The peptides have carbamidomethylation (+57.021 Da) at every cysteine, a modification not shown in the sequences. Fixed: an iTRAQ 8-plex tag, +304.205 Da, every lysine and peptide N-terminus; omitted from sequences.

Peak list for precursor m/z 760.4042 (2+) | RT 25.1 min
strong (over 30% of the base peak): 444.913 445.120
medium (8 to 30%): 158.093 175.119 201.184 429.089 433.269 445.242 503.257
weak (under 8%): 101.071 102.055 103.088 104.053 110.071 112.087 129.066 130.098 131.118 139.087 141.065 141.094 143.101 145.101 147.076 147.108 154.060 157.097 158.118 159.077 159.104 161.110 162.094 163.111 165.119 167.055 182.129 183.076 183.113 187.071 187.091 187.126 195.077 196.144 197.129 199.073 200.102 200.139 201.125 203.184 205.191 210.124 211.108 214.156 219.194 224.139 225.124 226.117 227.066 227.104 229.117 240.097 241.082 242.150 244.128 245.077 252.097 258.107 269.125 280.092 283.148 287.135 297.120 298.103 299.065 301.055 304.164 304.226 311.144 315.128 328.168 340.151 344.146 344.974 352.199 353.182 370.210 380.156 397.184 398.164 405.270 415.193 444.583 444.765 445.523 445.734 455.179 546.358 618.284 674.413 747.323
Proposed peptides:
#1 QLQVEDAQER - 99%
Chemical formula: C56[13C]7H106N19[15N]O23
Calculated mass: 1518.7945 Da
Mass error: -0.4 ppm
Bonds covered: 8 of 9
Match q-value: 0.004
Residues whose order the peaks leave open: A7-Q8
What each peak is: 175.119 y1; 503.257 y4; 433.269 b1; 158.093 y1-NH3; 101.071 immonium Q; 112.087 immonium R-NH3; 102.055 immonium E; 287.135 y2-NH3; 546.358 b2; 415.193 y3-NH3; 304.164 y2; 405.270 a1; 618.284 y5; 674.413 b3; 747.323 y6

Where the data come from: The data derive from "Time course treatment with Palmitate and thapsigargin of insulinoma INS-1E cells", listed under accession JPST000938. The sample is from Rattus rattus. The proteins had been digested by trypsin. Spectra from LTQ Orbitrap Velos, fragmentation method HCD.